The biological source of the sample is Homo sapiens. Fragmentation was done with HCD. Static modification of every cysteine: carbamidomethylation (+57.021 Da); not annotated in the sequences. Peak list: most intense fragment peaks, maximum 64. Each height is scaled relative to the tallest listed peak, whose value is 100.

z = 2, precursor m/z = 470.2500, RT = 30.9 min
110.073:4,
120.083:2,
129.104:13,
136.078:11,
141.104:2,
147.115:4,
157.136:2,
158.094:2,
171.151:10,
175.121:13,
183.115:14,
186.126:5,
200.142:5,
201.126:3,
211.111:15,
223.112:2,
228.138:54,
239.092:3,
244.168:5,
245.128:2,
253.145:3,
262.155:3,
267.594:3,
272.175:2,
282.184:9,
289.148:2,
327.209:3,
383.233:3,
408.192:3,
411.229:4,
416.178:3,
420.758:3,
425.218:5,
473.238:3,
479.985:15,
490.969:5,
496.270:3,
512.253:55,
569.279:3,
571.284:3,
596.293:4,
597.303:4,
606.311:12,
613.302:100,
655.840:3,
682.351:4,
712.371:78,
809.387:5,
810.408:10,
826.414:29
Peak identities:
* 175.12 = y1 +R
* 262.16 = y2 +S
* 425.22 = y3 +Y
* 512.25 = y4 +S
* 613.30 = y5 +T
* 712.37 = y6 +V
* 826.41 = y7 +N
* 228.14 = b2 +LN
* 327.21 = b3 +V
* 158.09 = y1-NH3
* 245.13 = y2-NH3
* 408.19 = y3-NH3
* 809.39 = y7-NH3
* 211.11 = b2-NH3
* 411.23 = b4-NH3
* 200.14 = a2
* 183.12 = internal-VT-H2O
* 201.13 = internal-VT
* 136.08 = Y immonium
Ranked matches: {"LNVTSYSR": "probable, 90%"}
Mods: none
Theoretical neutral mass: 938.4821 Da
Precursor error: +3.5 ppm
Intensity explained: 73%
Bond coverage: 7 of 7
Neutral mass: 938.485 Da
Order taken from the database: none